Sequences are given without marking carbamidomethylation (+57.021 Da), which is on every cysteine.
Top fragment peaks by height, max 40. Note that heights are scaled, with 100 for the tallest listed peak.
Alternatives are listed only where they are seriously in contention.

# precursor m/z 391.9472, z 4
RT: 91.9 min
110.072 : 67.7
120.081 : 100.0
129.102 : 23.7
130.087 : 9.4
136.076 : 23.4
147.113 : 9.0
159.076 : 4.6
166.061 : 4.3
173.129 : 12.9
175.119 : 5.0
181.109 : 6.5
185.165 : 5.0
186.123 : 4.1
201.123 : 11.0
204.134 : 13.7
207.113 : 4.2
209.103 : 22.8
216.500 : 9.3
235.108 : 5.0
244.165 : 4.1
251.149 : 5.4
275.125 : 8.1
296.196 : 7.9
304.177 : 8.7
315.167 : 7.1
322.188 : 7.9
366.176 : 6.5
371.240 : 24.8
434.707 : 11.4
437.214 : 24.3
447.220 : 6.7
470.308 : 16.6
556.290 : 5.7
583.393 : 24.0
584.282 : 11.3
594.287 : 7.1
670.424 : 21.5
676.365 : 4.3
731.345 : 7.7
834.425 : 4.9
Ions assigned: imm(H) = 110.07, imm(F) = 120.08, y1-H2O = 129.10, y1-NH3 = 130.09, y1 = 147.11, a2 = 181.11, y2-H2O = 186.12, y2 = 204.13, b2 = 209.10, IH internal = 251.15, HH internal = 275.13, b3-H2O = 304.18, y3-H2O = 315.17, b3 = 322.19, y6++ = 366.18, y7++ = 434.71, b4 = 437.21, y4 = 447.22, a5 = 556.29, b5 = 584.28, y5 = 594.29, y6 = 731.35, b7 = 834.43
Candidate: HALDFIHHFNEGK
Conf.: 99%
PTMs: none | Molecular formula: C72H101N21O19 | Precursor mass error: +0.9 ppm | Protein: Aspartoacylase (ASPA, P45381) | Location: 201-213

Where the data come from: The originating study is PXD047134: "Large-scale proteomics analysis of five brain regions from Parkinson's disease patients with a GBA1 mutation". This one is from Homo sapiens. Experimental condition: material: brain tissue; clinical group: control. Proteolytic enzyme: trypsin. Acquisition: HCD on Q Exactive HF.